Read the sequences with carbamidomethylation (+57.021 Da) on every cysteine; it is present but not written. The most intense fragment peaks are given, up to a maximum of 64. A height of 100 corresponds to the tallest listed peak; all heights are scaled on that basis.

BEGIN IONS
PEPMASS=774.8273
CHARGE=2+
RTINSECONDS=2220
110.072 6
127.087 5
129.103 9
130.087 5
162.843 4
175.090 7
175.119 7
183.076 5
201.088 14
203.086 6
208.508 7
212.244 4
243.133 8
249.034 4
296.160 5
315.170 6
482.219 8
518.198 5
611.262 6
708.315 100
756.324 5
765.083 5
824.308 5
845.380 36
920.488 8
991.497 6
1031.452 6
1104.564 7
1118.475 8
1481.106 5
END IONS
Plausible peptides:
- AMNNSWHPECFR, confident
Molecular formula: C66H93N21O19S2
Monoisotopic mass: 1547.6398 Da
Error: +0.2 ppm
Bonds covered: 8 of 11
Order not shown by the fragments: A1-M2, C10-F11
Peaks accounted for:
H immonium: 110.072
a2: 175.090
y1: 175.119
b2: 203.086
y3: 482.219
b5: 518.198
y4: 611.262
y5: 708.315
b7-NH3: 824.308
y6: 845.380
y7: 1031.452
y8: 1118.475

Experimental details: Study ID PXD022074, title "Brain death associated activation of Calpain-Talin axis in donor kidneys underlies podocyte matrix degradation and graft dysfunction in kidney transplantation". Organism(s): Homo sapiens. Sample details: run type: fraction series; material: kidney cortex biopsy, pooled; fraction: gel slice 16. Protease used: trypsin. What were the spectra measured on? Q Exactive HF.